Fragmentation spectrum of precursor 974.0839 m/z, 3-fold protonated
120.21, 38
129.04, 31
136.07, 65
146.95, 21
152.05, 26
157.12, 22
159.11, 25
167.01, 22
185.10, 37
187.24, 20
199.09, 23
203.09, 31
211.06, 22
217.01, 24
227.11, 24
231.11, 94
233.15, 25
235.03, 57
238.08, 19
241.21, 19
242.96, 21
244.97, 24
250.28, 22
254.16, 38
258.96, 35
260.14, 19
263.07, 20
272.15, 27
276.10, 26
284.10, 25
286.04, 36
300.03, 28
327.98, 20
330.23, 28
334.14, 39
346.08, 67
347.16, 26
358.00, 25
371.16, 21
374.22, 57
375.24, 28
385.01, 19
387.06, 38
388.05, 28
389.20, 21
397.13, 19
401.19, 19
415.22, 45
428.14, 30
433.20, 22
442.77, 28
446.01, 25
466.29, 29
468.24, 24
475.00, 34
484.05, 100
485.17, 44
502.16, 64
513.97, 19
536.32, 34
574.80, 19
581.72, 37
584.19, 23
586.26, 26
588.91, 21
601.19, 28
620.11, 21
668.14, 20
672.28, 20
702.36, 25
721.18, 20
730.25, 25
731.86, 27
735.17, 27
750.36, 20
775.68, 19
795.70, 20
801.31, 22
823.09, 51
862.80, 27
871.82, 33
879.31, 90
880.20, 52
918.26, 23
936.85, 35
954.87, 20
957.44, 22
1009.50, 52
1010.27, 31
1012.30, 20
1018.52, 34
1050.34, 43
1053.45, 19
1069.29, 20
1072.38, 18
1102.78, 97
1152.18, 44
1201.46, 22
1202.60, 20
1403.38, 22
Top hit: DDDSSVADFLNS(ph)DEEEDRVSLQNLK
Match confidence: near certain
PTMs: phosphorylation on S12
Matched intensity: 25%
Cleavages seen: 11 of 24
Taxon: Mus musculus
Observed mass: 2919.230 Da
Order not fixed by the main ion series: S5-N11, S12-D13, E14-D17, R18-V19, S20-L21, N23-L24
Ions assigned: 146.95 = y1 | 374.22 = y3 | 502.16 = y4 | 702.36 = y6 | 957.44 = y8 | 730.25 = y12++ | 871.82 = y14++ | 1403.38 = y24++ | 231.11 = b2 | 346.08 = b3 | 433.20 = b4 | 129.04 = y1-H2O | 1009.50 = y17-H3PO4++ | 1102.78 = y19-H3PO4++ | 327.98 = b3-H2O | 672.28 = b7-H2O | 203.09 = a2 | 601.19 = b6-H2O or y10++ | 801.31 = y7 or y20+++ | 120.21 = immonium F

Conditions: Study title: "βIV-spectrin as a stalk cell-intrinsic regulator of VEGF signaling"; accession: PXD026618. The sample was sourced from Mus musculus. Experimental condition: material: endothelial cells; extract: phosphopeptide enrichment, TiO2. Note that the instrument was Orbitrap Fusion Lumos. Fragment tolerance: 0.5 m/z.